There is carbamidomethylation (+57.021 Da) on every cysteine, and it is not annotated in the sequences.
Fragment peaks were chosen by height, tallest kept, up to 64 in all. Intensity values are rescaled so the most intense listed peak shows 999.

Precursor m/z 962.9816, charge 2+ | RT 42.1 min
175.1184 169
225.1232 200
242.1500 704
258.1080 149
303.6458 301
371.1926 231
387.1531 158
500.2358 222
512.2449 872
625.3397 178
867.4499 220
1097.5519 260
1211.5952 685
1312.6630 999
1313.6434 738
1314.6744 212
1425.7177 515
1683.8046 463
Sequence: LQEELTNTENKISYSR, probability 99%
Elemental formula: C81H133N23O31
Precursor error: -2.7 ppm
Share of listed intensity explained: 80%
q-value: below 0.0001
From protein: LemA family protein (lemA, Q93D94)
Residues: 119-134
Species: Streptococcus mutans
Stretches of unproven order: L1-Q2, T8-K11, S13-S15
Labelled peaks:
175.1184 169 y1
225.1232 200 b2-NH3
242.1500 704 b2
258.1080 149 int. QE
303.6458 301 ?
371.1926 231 b3
387.1531 158 int. QEE
500.2358 222 b4
512.2449 872 y4
625.3397 178 y5
867.4499 220 ?
1097.5519 260 y9
1211.5952 685 y10
1312.6630 999 y11
1313.6434 738 ?
1314.6744 212 ?
1425.7177 515 y12
1683.8046 463 y14

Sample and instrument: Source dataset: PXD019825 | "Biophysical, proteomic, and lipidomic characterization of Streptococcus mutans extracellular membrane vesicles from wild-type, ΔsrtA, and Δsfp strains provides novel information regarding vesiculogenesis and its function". Sample from Streptococcus mutans serotype C. The sample: material: cytoplasmic membrane; medium: Terleckyj defined medium; genotype: sfp deletion. Proteolysis: trypsin. Mass spectrometer: Q Exactive HF.